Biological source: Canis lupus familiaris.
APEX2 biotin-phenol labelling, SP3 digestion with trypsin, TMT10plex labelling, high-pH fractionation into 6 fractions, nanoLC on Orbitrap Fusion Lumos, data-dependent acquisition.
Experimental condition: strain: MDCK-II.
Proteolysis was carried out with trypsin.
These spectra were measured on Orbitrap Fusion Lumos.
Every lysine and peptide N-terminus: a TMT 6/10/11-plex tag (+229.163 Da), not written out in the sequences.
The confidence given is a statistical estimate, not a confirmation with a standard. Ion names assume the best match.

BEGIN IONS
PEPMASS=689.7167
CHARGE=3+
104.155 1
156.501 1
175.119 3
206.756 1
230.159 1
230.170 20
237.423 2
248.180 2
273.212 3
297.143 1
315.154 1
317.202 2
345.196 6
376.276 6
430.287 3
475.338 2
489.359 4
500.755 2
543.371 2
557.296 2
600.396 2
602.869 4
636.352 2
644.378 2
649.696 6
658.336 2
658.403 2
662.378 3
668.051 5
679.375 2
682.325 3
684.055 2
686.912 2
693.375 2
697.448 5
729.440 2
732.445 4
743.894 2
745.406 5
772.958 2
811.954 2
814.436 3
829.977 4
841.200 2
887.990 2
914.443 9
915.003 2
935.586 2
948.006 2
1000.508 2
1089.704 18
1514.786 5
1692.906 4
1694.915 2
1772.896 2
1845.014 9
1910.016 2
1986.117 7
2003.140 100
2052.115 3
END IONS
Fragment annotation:
mz,ion
230.170,cleaved tag
317.202,a1
345.196,b1
376.276,y1
489.359,y2
600.396,y3-H2O
602.869,y6²⁺
732.445,y4
914.443,b7-CH4SO
1089.704,y5
1514.786,b10-CH4SO
ID: DNSGM(ox)IDKNELK, 0.99
Modified residues: oxidation on M5; Calculated monoisotopic mass: 2066.1286 Da; Error: -0.2 ppm; Bond coverage: 6 of 11; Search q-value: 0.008